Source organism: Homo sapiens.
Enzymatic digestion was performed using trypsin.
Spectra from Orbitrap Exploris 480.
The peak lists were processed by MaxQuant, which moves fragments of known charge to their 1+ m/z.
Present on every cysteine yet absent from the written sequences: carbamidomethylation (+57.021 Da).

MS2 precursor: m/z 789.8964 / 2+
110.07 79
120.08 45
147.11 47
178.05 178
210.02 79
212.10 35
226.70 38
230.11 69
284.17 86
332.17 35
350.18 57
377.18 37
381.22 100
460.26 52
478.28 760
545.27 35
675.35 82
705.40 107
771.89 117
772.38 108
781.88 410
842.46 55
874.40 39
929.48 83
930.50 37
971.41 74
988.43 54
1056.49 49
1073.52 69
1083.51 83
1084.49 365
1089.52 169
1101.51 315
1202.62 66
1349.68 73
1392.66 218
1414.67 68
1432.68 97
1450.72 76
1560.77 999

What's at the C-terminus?
Lysine [K].

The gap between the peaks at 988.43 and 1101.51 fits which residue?
The spacing comes out at 113.08. That corresponds to leucine or isoleucine (L/I), residue mass 113.08.

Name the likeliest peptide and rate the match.
QTFLCSHGGIPPHK
Chance of being right: 99%
Lower-ranked matches: none

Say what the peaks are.
110.07 Imm-H, 120.08 Imm-F, 147.11 y1, 212.10 b2-18, 230.11 b2, 284.17 y2, 332.17 internal PPH, 377.18 b3, 381.22 y3, 478.28 y4, 545.27 y10^2, 675.35 y12^2, 705.40 y7, 842.46 y8, 874.40 b7, 929.48 y9, 971.41 b9-17, 988.43 b9, 1073.52 a10, 1083.51 b10-18, 1084.49 b10-17, 1089.52 y10, 1101.51 b10, 1202.62 y11, 1349.68 y12, 1414.67 b13-18, 1432.68 b13, 1450.72 y13

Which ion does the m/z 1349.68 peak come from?
The peak at m/z 1349.68 belongs to y12, i.e. the last 12 residues (FLCSHGGIPPHK), charge 1+.

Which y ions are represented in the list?
y1, y2, y3, y4, y7, y8, y9, y10, y11, y12 and y13.

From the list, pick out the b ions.
b2, b3, b7, b9, b10 and b13.

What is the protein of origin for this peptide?
Ubiquitin carboxyl-terminal hydrolase 20 (USP20, Q9Y2K6), residues 732 to 745.